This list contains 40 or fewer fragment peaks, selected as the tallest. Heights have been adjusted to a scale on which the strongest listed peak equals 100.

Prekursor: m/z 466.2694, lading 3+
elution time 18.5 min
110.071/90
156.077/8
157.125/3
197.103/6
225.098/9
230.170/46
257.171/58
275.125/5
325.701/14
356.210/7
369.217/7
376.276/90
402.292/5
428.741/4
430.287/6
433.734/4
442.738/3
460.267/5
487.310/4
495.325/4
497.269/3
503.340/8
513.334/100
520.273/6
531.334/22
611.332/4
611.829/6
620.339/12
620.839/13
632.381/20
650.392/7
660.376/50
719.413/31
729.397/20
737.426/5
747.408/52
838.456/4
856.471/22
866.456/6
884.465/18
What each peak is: Imm-H at 110.071 | internal-SH-CO at 197.103 | internal-SH at 225.098 | cleaved tag at 230.170 | y2++ at 257.171 | internal-HH at 275.125 | y3++ at 325.701 | y4++ at 369.217 | y1 at 376.276 | a1 at 402.292 | b1 at 430.287 | y5++ at 433.734 | b5++ at 442.738 | precursor-H2O+++ at 460.267 | y2-H2O at 495.325 | a2 at 503.340 | y2 at 513.334 | b2 at 531.334 | a3 at 632.381 | y3 at 650.392 | b3 at 660.376 | y4-H2O at 719.413 | b4-H2O at 729.397 | y4 at 737.426 | b4 at 747.408 | a5 at 856.471 | b5 at 884.465
Call: [TMT6plex]-K[Lactyl]TESHHK[TMT6plex] (prob. 75%)
Precursor neutral mass: 1395.786 Da

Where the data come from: Origin (species): Homo sapiens. The digesting enzyme was trypsin. These are HCD spectra acquired on Orbitrap Fusion Lumos.